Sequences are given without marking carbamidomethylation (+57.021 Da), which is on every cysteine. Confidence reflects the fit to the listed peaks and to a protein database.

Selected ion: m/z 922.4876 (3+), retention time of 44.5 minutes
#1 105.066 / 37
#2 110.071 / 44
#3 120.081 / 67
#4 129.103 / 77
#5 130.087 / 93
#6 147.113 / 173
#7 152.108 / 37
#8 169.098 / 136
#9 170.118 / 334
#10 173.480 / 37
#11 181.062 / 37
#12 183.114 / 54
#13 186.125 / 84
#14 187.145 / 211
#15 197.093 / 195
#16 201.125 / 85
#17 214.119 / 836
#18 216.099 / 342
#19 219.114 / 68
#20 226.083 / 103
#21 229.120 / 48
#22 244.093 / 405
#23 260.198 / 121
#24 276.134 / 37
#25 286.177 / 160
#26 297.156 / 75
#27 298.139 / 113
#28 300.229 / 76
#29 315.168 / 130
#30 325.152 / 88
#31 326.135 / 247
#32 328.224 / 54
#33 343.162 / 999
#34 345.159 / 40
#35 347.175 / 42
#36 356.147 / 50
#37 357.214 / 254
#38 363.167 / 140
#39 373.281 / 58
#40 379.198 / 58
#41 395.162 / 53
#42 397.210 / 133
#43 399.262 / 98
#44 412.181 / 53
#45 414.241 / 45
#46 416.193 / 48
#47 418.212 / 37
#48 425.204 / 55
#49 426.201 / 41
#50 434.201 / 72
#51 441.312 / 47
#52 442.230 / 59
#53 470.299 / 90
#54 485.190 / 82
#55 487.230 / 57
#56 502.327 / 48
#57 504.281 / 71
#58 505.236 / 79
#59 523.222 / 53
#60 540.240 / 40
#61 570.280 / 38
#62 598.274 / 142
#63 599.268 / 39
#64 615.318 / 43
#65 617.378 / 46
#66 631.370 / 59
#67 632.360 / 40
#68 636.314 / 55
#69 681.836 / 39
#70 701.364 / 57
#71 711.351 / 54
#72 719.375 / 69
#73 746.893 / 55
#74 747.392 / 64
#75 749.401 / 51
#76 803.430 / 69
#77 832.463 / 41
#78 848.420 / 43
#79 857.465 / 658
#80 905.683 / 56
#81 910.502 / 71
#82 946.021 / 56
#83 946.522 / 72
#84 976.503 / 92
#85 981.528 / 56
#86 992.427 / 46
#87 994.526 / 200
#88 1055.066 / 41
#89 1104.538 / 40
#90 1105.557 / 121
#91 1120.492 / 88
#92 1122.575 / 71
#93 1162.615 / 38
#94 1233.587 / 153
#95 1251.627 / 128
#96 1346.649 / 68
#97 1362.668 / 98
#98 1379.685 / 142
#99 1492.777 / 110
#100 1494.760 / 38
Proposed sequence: VNEVSQFAAK[hydroxyisobutyryl]LIQEQHPEEELIK
P(correct): 90%
Competing matches: none
Modifications: hydroxyisobutyrylation on K10
Chemical formula: C123H197N31O41
Theoretical neutral mass: 2764.4283 Da
Precursor error: +4.6 ppm
Cleavages seen: 19 of 22
Precursor neutral mass: 2764.441 Da
Fragment annotation: imm H = 110.071, imm F = 120.081, y1-H2O = 129.103, y1-NH3 = 130.087, y1 = 147.113, a2 = 186.125, y3²⁺ = 187.145, b2-NH3 = 197.093, internal EV-CO = 201.125, b2 = 214.119, internal SQ = 216.099, internal FA = 219.114, internal NE-H2O = 226.083, internal EV = 229.120, internal NE = 244.093, y2 = 260.198, internal QF = 276.134, internal AK[hydroxyisobutyryl] = 286.177, internal K[hydroxyisobutyryl]L-CO = 300.229, a3 = 315.168, b3-H2O = 325.152, b3-NH3 = 326.135, internal K[hydroxyisobutyryl]L = 328.224, b3 = 343.162, internal SQF-H2O = 345.159, internal QFA = 347.175, internal PEE = 356.147, internal AAK[hydroxyisobutyryl] = 357.214, internal SQF = 363.167, y3 = 373.281, internal AK[hydroxyisobutyryl]L = 399.262, internal QFAA = 418.212, b4-NH3 = 425.204, internal K[hydroxyisobutyryl]LI = 441.312, b4 = 442.230, internal AAK[hydroxyisobutyryl]L = 470.299, internal PEEE = 485.190, y4 = 502.327, internal FAAK[hydroxyisobutyryl] = 504.281, internal PEEEL = 598.274, y5 = 631.370, y11-NH3²⁺ = 681.836, y12²⁺ = 746.893, y12²⁺ 13C = 747.392, b13-NH3²⁺ = 749.401, y13²⁺ = 803.430, y7 = 857.465, y14²⁺ = 910.502, y15²⁺ = 946.021, y15²⁺ 13C = 946.522, y8-H2O = 976.503, y16²⁺ = 981.528, y8 = 994.526, y17²⁺ = 1055.066, y9-NH3 = 1105.557, y9 = 1122.575, y19²⁺ = 1162.615, y10 = 1251.627, y11-NH3 = 1362.668, y11 = 1379.685, y12 = 1492.777

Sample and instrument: The sample was prepared from Mus musculus. Proteins were cut into peptides with trypsin. Instrument: Q Exactive Plus; fragmentation: HCD.